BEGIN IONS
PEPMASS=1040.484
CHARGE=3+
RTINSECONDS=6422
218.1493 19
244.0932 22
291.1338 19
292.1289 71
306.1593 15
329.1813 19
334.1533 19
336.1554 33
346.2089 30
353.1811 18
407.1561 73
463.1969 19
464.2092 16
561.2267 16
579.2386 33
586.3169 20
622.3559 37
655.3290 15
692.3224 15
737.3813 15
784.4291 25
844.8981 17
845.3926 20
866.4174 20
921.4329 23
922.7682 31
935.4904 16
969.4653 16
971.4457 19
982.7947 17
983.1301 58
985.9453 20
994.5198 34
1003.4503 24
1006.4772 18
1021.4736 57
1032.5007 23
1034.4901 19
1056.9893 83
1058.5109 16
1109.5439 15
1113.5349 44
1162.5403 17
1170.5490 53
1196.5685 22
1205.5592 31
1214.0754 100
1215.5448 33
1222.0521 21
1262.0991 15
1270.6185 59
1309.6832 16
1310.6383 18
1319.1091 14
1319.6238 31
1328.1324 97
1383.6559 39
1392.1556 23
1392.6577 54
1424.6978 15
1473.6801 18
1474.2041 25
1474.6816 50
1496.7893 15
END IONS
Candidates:
- TAYQDLSNLAAEC[+57.0215]EKDLSDKEDYIQAK via the M+1 peak, very likely
Modifications: carbamidomethylation on C13 | Calculated monoisotopic mass: 3117.4448 Da | Backbone bonds with an ion: 21 of 26 | Neutral mass: 3118.430 Da (M+1 peak) | Order taken from the database: T1-A2, C13-K15, Y23-I24, A26-K27
Fragment assignments:
y2: 218.15
internal QD: 244.09
internal YQ: 292.13
y3-NH3: 329.18
b3: 336.16
y3: 346.21
internal YQD: 407.16
b4: 464.21
b5-H2O: 561.23
b5: 579.24
y5: 622.36
y11++: 655.33
b6: 692.32
y6: 737.38
y7: 866.42
y15++: 921.43
y25+++: 982.79
y25+++ iso1: 983.13
y16++: 985.95
y8: 994.52
b9: 1006.48
y17++: 1021.47
p-NH3+++: 1034.49
y18++: 1056.99
y9: 1109.54
y19++: 1113.53
y20++: 1170.55
y10: 1196.57
y21-NH3++: 1205.56
y21++: 1214.08
y22-NH3++: 1262.10
y22++: 1270.62
y11: 1309.68
y23-H2O++: 1319.11
y23-NH3++: 1319.62
y23++: 1328.13
y24-NH3++: 1383.66
y24++: 1392.16
y24++ iso1: 1392.66
y12: 1424.70
y25++: 1473.68

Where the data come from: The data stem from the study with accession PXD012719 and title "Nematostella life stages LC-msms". organism=Nematostella vectensis. Digested with trypsin. Fragmentation by HCD; spectra measured on Q Exactive.